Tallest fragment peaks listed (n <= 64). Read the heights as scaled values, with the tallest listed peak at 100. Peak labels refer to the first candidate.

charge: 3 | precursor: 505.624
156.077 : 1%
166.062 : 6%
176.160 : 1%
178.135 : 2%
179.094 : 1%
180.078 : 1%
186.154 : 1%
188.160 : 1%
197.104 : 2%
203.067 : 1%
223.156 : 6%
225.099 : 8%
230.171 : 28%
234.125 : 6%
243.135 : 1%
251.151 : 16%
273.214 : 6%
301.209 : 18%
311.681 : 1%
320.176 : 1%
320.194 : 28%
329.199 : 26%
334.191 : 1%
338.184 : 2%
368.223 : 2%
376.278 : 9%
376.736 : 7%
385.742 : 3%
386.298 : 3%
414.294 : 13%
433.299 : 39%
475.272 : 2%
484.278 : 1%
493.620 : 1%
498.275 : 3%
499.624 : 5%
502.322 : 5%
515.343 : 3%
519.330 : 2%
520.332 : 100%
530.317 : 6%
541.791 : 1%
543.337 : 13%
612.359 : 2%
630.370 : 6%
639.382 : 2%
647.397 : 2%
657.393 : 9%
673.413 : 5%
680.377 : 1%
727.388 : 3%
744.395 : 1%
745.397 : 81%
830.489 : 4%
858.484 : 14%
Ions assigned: y1 +K(+229.16) 376.278, y2 +G 433.299, y3 +S 520.332, y4 +H 657.393, y4 2+ 329.199, y5 2+ +L 385.742, b1 +(+229.16)-A 301.209, b2 +L 414.294, b3 +E 543.337, b4 +S 630.370, b5 +D 745.397, b6 +L 858.484, b7 2+ +H 498.275, b8 2+ +S 541.791, y3-H2O 502.322, y4-H2O 639.382, y4-H2O 2+ 320.194, y5-H2O 2+ 376.736, b4-H2O 612.359, b5-H2O 727.388, a1 273.214, a2 386.298, a3 515.343, a6 830.489, precursor-H2O 3+ 499.624, internal HS-CO 197.104, internal SD 203.067, internal LH-CO 223.156, internal HS 225.099, internal LE 243.135, internal LH 251.151, internal LHS-H2O 320.176, internal LHS 338.184, tag ion 230.171
Peptide candidates: {"(+229.16)-ALESDLHSGK(+229.16)": 0.99}
Modified residues: a TMT 6/10/11-plex tag on the N-terminus and a TMT 6/10/11-plex tag on K10 | Elemental formula: C60[13C]8H113N15[15N]2O21 | Calculated mass: 1513.8506 Da | Explained intensity: 91% | Bonds covered: 9 of 9 | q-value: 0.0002 | Species: Drosophila melanogaster | Order not shown by the fragments: none

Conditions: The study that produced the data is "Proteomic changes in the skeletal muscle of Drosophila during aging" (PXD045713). Organism: Drosophila melanogaster. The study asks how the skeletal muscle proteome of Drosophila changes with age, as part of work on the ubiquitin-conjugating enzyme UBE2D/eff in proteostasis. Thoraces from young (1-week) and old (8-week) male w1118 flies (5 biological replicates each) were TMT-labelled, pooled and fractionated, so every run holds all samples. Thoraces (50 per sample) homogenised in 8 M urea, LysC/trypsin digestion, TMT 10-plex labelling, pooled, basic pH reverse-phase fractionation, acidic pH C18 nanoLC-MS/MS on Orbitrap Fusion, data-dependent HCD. Sample conditions: run type: fraction series; strain: w1118; material: thorax (skeletal muscle), male; mixed conditions: age 1 week and 8 weeks; fraction: 12. Proteolytic enzyme: trypsin. Spectra were acquired by HCD fragmentation; the instrument was Orbitrap Fusion.